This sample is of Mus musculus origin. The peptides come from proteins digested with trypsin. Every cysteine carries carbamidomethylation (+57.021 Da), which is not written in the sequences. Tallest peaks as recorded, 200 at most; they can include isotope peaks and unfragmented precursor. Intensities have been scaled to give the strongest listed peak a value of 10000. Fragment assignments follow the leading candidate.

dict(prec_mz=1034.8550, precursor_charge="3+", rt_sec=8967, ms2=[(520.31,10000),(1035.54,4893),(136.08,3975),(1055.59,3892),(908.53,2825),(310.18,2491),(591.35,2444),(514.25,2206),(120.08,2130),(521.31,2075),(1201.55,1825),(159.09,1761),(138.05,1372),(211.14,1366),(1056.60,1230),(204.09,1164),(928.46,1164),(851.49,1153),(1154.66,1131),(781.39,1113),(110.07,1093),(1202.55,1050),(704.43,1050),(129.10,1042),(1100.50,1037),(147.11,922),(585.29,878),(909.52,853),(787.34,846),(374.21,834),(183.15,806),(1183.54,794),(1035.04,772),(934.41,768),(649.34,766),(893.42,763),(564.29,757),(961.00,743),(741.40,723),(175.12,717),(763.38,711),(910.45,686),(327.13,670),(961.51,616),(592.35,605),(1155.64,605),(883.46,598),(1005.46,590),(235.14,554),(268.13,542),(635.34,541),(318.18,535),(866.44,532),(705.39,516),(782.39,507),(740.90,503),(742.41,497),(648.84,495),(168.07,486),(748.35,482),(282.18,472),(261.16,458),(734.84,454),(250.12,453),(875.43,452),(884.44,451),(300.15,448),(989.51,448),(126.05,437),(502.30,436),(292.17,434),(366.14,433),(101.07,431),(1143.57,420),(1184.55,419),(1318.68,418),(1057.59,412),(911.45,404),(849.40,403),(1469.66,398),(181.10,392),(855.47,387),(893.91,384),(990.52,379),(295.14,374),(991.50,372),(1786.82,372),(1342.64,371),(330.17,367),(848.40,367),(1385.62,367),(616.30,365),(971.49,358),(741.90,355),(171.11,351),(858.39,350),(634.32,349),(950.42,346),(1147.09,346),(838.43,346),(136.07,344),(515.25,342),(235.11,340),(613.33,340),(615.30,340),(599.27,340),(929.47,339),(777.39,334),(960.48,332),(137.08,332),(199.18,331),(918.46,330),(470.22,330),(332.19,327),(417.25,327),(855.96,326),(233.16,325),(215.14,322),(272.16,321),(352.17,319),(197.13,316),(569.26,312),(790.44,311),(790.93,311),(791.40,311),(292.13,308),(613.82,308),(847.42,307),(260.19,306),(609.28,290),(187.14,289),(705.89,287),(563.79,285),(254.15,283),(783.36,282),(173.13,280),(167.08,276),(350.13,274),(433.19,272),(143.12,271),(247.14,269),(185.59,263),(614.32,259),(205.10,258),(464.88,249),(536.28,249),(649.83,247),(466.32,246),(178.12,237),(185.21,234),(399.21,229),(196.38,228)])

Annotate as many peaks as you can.
y1 +K at 147.11 | y2 +Y at 310.18 | y4 +PL at 520.31 | y5 +A at 591.35 | y6 +L at 704.43 | y7 +F at 851.49 | y8 +G at 908.53 | y9 +F at 1055.59 | y10 +V at 1154.66 | b2 +LG at 171.11 | b3 +T at 272.16 | b6 +SQF at 634.32 | b7 +F at 781.39 | b8 +F at 928.46 | b10 +GD at 1100.50 | b11 +T at 1201.55 | b13 +PS at 1385.62 | y1-H2O at 129.10 | y4-H2O at 502.30 | b3-H2O at 254.15 | b5-NH3 at 470.22 | b6-H2O at 616.30 | b7-H2O at 763.38 | b8-H2O at 910.45 | b11-H2O at 1183.54 | b14-NH3 at 1469.66 | a2 at 143.12 | PL-CO internal at 183.15 | TL-CO internal at 187.14 | TL-H2O internal at 197.13 | FG internal at 205.10 | PL internal at 211.14 | TL internal at 215.14 | AY internal at 235.11 | VF internal at 247.14 | LAP internal at 282.18 | FF internal at 295.14 | LDA internal at 300.15 | GFL internal at 318.18 | TLD internal at 330.17 | FLA internal at 332.19 | FFG internal at 352.17 | PLY internal at 374.21 | PSTLD internal at 514.25 | PSTLDA internal at 585.29 | imm(Q) at 101.07 | imm(F) at 120.08 | imm(Y) at 136.08 | imm(Y) M+1 at 137.08 | PSTLD internal M+1 at 515.25 | y4 M+1 at 521.31 | y5 M+1 at 592.35 | b7 M+1 at 782.39 | b8-H2O M+1 at 911.45 | b8 M+1 at 929.47 | y9 M+1 at 1056.60 | y9 M+2 at 1057.59 | b11-H2O M+1 at 1184.55 | b11 M+1 at 1202.55

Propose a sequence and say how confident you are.
1. LGTSQFFFGDTPSTLDAYVFGFLAPLYK | confident, 99%

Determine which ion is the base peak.
The peak at m/z 520.31 is assigned to y4, which represents the last 4 residues (PLYK), charge 1+.

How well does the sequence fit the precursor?
The mass error is +0.2 ppm, as the calculated m/z is 1034.8548.